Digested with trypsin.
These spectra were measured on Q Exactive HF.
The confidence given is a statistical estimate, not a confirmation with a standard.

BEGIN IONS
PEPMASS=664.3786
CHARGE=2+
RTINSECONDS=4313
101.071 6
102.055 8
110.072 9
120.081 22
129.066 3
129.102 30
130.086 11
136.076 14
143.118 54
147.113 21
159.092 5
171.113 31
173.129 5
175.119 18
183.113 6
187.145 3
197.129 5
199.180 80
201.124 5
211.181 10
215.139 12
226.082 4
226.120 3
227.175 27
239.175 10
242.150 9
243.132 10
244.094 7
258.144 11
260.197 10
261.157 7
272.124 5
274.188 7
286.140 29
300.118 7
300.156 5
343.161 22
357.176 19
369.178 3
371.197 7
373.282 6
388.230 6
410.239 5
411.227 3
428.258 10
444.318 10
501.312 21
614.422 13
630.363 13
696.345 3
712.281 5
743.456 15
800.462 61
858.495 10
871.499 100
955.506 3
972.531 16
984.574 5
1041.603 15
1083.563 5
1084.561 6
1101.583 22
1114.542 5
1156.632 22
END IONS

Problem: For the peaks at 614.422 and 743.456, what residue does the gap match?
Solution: The interval measures 129.034 and matches glutamate (E), residue mass 129.043.

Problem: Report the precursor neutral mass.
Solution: That works out to 1326.743 Da: (m/z − 1.00728) × 2.

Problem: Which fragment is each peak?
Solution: 147.113: y1 +K, 260.197: y2 +L, 373.282: y3 +L, 444.318: y4 +A, 614.422: y6 +GL, 743.456: y7 +E, 858.495: y8 +D, 972.531: y9 +N, 1101.583: y10 +E, 227.175: b2 +IL, 129.102: y1-H2O, 130.086: y1-NH3, 955.506: y9-NH3, 1083.563: y10-H2O, 1084.561: y10-NH3, 199.180: a2, 242.150: internal GLA, 300.156: internal EGL, 357.176: internal LEN, 102.055: imm(E)

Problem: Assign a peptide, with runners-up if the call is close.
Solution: {"ILENDEGLALLK": "confident"}

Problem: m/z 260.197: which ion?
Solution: The signal at m/z 260.197 corresponds to y2, namely the last 2 residues (LK), charge 1+.